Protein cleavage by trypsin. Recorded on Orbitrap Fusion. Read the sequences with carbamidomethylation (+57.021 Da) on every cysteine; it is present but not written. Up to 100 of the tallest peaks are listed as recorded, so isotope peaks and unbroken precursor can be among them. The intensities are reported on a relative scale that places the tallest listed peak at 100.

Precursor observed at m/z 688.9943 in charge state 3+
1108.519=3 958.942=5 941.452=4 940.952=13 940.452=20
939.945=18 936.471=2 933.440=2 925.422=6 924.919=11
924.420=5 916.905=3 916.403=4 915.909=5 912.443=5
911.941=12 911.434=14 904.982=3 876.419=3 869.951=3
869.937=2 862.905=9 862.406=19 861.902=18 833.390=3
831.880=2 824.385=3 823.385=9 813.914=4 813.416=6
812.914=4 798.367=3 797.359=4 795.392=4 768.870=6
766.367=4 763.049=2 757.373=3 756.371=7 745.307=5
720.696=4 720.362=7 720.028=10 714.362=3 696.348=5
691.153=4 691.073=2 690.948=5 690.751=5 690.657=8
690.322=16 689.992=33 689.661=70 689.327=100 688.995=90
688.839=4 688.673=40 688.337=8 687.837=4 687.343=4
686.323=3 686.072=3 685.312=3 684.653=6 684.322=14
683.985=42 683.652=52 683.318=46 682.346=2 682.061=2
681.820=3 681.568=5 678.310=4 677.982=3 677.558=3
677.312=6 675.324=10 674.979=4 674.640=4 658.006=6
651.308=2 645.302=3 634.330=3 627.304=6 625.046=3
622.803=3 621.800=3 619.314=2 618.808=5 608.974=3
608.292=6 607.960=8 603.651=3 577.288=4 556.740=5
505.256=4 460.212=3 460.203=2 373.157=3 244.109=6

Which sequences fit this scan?
WGVGEYHKGDIGNFTADAK (secure, 99%)

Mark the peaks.
244.11 b2; 505.26 y5; 556.74 b10-NH3²⁺; 607.96 y17³⁺; 608.29 y17³⁺ M+1; 618.81 y12²⁺; 619.31 y12²⁺ M+1; 621.80 b11²⁺; 683.32 p-NH3³⁺; 683.65 p-NH3³⁺ M+1; 683.99 p-NH3³⁺ M+2; 684.32 p-NH3³⁺ M+3; 687.34 y13²⁺; 689.00 p³⁺; 689.33 p³⁺ M+1; 689.66 p³⁺ M+2; 689.99 p³⁺ M+3; 766.37 y7; 768.87 y14²⁺; 823.39 y8; 824.39 y8 M+1; 833.39 y15²⁺; 861.90 y16²⁺; 862.41 y16²⁺ M+1; 862.91 y16²⁺ M+2; 911.43 y17²⁺; 911.94 y17²⁺ M+1; 912.44 y17²⁺ M+2; 915.91 b17-NH3²⁺; 916.40 b17-NH3²⁺ M+1; 916.91 b17-NH3²⁺ M+2; 924.42 b17²⁺; 924.92 b17²⁺ M+1; 925.42 b17²⁺ M+2; 939.95 y18²⁺; 940.45 y18²⁺ M+1; 940.95 y18²⁺ M+2; 941.45 y18²⁺ M+3; 1108.52 y11